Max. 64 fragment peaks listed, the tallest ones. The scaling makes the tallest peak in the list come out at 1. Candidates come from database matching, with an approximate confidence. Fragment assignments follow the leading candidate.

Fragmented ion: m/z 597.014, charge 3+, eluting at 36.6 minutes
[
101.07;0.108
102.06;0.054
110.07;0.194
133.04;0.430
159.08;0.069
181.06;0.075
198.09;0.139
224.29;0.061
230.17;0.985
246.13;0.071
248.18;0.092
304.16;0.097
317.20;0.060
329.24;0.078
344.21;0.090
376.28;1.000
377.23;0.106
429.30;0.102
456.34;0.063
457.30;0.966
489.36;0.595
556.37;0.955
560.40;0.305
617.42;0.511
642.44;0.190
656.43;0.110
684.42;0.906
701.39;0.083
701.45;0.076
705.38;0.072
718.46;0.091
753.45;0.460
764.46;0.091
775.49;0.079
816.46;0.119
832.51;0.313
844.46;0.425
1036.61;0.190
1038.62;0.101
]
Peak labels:
  376.28 y1 +K(tmt)
  489.36 y2 +L
  560.40 y3 +A
  617.42 y4 +G
  718.46 y5 +T
  775.49 y6 +G
  832.51 y7 +G
  329.24 b1 +(tmt)-V
  457.30 b3 +GA
  556.37 b4 +V
  684.42 b5 +Q
  844.46 b6 +C(cam)
  429.30 a3
  656.43 a5
  816.46 a6
  159.08 GT internal
  101.07 imm Q
  133.04 imm C(cam)
  230.17 tag ion
Suggested sequence: (tmt)-VGAVQC(cam)LGGTGALK(tmt)
P(correct): 99%
Mods: a TMT 6/10/11-plex tag on the N-terminus, carbamidomethylation on C6 and a TMT 6/10/11-plex tag on K14
Calculated monoisotopic mass: 1788.0333 Da
Matched intensity: 77%
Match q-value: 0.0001
Protein match: Aspartate aminotransferase (got1, Q7ZUW8)
Position in protein: 98-111
Species: Danio rerio
Observed mass: 1788.020 Da
Order not shown by the fragments: G2-A3

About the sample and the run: The sample was sourced from Danio rerio. Sample details: material: liver; time: 21 days exposure. Proteolytic enzyme: trypsin. These spectra were measured on Q Exactive.